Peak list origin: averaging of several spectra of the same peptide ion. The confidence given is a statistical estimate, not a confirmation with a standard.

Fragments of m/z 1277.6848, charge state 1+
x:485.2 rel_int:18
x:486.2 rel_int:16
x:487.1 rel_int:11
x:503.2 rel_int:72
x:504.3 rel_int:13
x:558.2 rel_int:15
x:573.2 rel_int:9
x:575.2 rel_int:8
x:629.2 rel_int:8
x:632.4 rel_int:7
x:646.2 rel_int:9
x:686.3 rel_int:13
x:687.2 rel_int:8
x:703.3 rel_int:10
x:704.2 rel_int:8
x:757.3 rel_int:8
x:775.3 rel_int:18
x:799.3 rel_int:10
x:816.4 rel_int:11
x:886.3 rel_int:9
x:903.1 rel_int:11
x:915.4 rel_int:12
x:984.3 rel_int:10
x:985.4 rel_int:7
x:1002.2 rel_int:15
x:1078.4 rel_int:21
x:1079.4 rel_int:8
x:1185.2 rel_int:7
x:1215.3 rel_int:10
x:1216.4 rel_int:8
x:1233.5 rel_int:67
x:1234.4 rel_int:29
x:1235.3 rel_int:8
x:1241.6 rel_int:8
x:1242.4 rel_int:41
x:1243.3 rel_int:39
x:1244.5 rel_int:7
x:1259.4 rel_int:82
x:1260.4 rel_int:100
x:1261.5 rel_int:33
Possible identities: {"AQYVLAEQVTR": 0.99}
Elemental formula: C56H92N16O18
Monoisotopic mass: 1276.6776 Da
Matched intensity: 28%
Cleavages seen: 6 of 10
Species: Escherichia coli
Stretches of unproven order: A1-Q2, Q8-R11
Peaks accounted for:
x:485.2 rel_int:18 label:y4-H2O
x:486.2 rel_int:16 label:?
x:487.1 rel_int:11 label:?
x:503.2 rel_int:72 label:y4
x:504.3 rel_int:13 label:y4 13C
x:558.2 rel_int:15 label:?
x:573.2 rel_int:9 label:?
x:575.2 rel_int:8 label:b5
x:629.2 rel_int:8 label:b6-NH3
x:632.4 rel_int:7 label:?
x:646.2 rel_int:9 label:b6
x:686.3 rel_int:13 label:?
x:687.2 rel_int:8 label:?
x:703.3 rel_int:10 label:y6
x:704.2 rel_int:8 label:?
x:757.3 rel_int:8 label:b7-H2O
x:775.3 rel_int:18 label:b7
x:799.3 rel_int:10 label:y7-NH3
x:816.4 rel_int:11 label:y7
x:886.3 rel_int:9 label:?
x:903.1 rel_int:11 label:?
x:915.4 rel_int:12 label:y8
x:984.3 rel_int:10 label:?
x:985.4 rel_int:7 label:?
x:1002.2 rel_int:15 label:?
x:1078.4 rel_int:21 label:y9
x:1079.4 rel_int:8 label:y9 13C
x:1185.2 rel_int:7 label:?
x:1215.3 rel_int:10 label:?
x:1216.4 rel_int:8 label:?
x:1233.5 rel_int:67 label:?
x:1234.4 rel_int:29 label:?
x:1235.3 rel_int:8 label:?
x:1241.6 rel_int:8 label:?
x:1242.4 rel_int:41 label:?
x:1243.3 rel_int:39 label:?
x:1244.5 rel_int:7 label:?
x:1259.4 rel_int:82 label:?
x:1260.4 rel_int:100 label:?
x:1261.5 rel_int:33 label:?

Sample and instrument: Species sampled: Escherichia coli. Frag. method: CID. Fragment tolerance: 0.5 m/z.